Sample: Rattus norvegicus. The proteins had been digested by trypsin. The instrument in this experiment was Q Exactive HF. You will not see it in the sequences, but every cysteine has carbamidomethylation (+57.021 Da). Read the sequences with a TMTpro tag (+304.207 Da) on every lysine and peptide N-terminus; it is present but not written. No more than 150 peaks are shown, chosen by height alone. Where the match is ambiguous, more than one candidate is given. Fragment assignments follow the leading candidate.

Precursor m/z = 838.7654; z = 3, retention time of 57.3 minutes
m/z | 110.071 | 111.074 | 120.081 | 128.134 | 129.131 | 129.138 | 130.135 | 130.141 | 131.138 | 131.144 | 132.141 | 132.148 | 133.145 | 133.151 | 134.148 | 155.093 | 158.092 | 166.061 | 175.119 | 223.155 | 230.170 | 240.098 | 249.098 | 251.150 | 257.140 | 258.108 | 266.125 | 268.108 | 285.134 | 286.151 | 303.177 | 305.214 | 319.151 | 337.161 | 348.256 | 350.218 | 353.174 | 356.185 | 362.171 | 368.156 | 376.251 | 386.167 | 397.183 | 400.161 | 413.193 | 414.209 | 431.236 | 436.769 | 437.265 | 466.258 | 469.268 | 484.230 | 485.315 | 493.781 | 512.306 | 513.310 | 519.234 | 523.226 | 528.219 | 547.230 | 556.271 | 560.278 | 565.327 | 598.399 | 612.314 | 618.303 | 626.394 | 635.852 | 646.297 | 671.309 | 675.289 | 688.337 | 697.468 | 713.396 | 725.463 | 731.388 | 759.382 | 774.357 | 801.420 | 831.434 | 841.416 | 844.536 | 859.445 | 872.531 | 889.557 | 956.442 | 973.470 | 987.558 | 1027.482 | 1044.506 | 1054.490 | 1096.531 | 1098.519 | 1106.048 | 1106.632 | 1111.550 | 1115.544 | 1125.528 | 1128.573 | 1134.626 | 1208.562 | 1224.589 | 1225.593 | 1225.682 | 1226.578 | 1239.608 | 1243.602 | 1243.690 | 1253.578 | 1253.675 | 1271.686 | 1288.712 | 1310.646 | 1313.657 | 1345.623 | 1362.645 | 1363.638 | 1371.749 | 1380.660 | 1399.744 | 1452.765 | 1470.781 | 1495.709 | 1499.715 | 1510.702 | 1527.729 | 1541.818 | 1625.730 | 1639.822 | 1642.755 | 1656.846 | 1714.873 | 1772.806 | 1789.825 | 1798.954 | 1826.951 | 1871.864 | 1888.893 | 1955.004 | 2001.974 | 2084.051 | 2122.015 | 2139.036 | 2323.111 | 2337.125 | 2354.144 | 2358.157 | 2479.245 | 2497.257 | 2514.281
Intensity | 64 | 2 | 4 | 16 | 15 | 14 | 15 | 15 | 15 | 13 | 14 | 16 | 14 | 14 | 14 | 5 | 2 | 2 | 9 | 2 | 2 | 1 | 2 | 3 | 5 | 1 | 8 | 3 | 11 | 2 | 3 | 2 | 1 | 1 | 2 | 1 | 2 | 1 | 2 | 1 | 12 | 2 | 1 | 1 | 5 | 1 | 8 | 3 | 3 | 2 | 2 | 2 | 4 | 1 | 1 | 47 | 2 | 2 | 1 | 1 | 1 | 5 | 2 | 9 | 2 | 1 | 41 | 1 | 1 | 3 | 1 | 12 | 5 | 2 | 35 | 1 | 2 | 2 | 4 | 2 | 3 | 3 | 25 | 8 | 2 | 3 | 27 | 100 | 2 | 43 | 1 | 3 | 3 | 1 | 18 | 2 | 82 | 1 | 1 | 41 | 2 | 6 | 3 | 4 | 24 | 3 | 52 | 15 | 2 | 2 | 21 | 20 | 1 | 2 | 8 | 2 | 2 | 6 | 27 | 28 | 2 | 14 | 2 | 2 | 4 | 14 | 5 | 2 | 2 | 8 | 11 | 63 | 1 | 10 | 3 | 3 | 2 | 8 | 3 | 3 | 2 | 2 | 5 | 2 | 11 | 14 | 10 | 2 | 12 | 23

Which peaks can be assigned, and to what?
b6 987.558 | y10 1115.544 | imm(H) 110.071 | y11 1243.602 | b2 513.310 | y9 1044.506 | b7 1134.626 | b3 626.394 | b4 725.463 | b9 1399.744 | y12 1380.660 | y8 973.470 | y11-17 1226.578 | precursor 2514.281 | b8 1271.686 | a7 1106.632 | reporter 128.134 | reporter 132.148 | reporter 130.141 | reporter 131.138 | reporter 130.135 | a8 1243.690 | reporter 129.131 | reporter 133.145 | reporter 129.138 | reporter 134.148 | y13 1527.729 | reporter 133.151 | b10 1470.781 | reporter 132.141 | reporter 131.144 | b1 376.251 | y5 688.337 | int FH 285.134 | b12 1656.846 | y15 1789.825 | y1 175.119 | a3 598.399 | y3 431.236 | b5 872.531 | y14 1642.755 | y16 1888.893 | int HQ 266.125 | a9 1371.749 | y18 2139.036 | y4 560.278 | int FH-28 257.140 | a4 697.468 | b11 1541.818 | int FHQ 413.193 | y13-17 1510.702 | y6 801.420 | imm(F) 120.081 | a2 485.315 | y5-17 671.309 | b14 1826.951 | y7-17 841.416 | b15 1955.004 | y10-17 1098.519 | y17 2001.974 | int HI 251.150 | a5 844.536 | y2 303.177 | b5^2 436.769 | y8-17 956.442 | a14 1798.954 | a1 348.256 | imm(H)+i 111.074 | y14-17 1625.730 | int HI-28 223.155 | y12-18 1362.645 | y16-17 1871.864 | y2-17 286.151 | y18-17 2122.015 | b12-17 1639.822 | b10-18 1452.765 | y12-18+i 1363.638 | b8-18 1253.675 | intact tag 305.214 | y9-17 1027.482 | int VFD 362.171 | int QEQ 386.167 | b16 2084.051 | int FHQA 484.230 | y1-17 158.092 | int DFH 400.161 | y15-17 1772.806 | int HIV 350.218 | int QE 258.108 | int QEQ-18 368.156 | int HQA 337.161 | int DFHQ 528.219 | y3-17 414.209 | int QE-18 240.098 | int FDFH 547.230

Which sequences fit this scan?
AHIVFDFHQAADGIQEQQR, probability 99%

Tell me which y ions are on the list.
y1, y2, y3, y4, y5, y6, y8, y9, y10, y11, y12, y13, y14, y15, y16, y17 and y18.

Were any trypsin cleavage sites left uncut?
The peptide contains none.

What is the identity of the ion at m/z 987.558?
m/z 987.558 is assigned as b6, that is, the first 6 residues (AHIVFD), charge 1+.

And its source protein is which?
Adenylosuccinate synthetase isozyme 2 (Adss2, A6JGD7), residues 133 to 151.